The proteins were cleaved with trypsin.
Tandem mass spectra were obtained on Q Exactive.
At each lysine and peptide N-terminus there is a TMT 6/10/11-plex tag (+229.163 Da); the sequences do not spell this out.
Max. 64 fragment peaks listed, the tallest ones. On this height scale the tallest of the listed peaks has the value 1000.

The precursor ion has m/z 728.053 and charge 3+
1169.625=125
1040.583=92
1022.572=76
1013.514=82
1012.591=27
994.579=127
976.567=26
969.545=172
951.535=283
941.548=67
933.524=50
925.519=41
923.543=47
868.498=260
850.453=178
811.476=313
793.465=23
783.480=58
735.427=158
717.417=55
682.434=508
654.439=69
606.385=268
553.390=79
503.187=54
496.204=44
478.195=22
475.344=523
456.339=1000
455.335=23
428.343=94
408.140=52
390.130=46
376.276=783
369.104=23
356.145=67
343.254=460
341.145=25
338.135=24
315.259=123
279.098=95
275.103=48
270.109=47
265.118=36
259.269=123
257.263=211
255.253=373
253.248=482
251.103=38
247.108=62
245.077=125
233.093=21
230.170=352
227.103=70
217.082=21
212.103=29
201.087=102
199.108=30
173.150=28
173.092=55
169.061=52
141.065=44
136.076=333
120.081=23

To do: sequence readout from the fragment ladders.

Precursor: m/z 728.053; charge: 3+; neutral mass: 2181.137 Da.

y-ion ladder, read starting at the C-terminus, from H2O plus a proton (19.018):
y1 376.276: +357.258 = K(+229.16)
y2 475.344: +99.068 = V
y3 606.385: +131.041 = M
y4 735.427: +129.042 = E
y5 850.453: +115.026 = D
y6 1013.514: +163.061 = Y
Gap from the last y ion to MH+: 1168.63 = a gap of unknown composition

Here is the b series, read from the N-terminus and starting from a proton (1.007):
b1 343.254: +342.247 = L/I with the terminal +229.16
b2 456.339: +113.085 = L/I
b3 553.390: +97.051 = P
b4 682.434: +129.044 = E
b5 811.476: +129.042 = E
b6 868.498: +57.022 = G
b7 969.545: +101.047 = T
b8 1040.583: +71.038 = A
b9 1169.625: +129.042 = E

This spectrum was matched to LLPEEGTAEYDEMVK, which has a computed mass of 2181.128 Da. These steps cannot tell L from I.

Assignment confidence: secure
Identified fragments:
y1 376.276
y2 475.344
y3 606.385
y4 735.427
y5 850.453
y6 1013.514
b1 343.254
b2 456.339
b3 553.390
b4 682.434
b5 811.476
b6 868.498
b7 969.545
b8 1040.583
b9 1169.625
y4-18 717.417
b5-18 793.465
b7-18 951.535
b8-18 1022.572
a1 315.259
a2 428.343
a4 654.439
a5 783.480
a7 941.548
a8 1012.591
TA internal 173.092
PE-28 internal 199.108
AE internal 201.087
DE-28 internal 217.082
PE internal 227.103
DE internal 245.077
YD-28 internal 251.103
YD internal 279.098
PEE-18 internal 338.135
PEE internal 356.145
EYD-18 internal 390.130
EYD internal 408.140
imm. Y 136.076
cleaved tag 230.170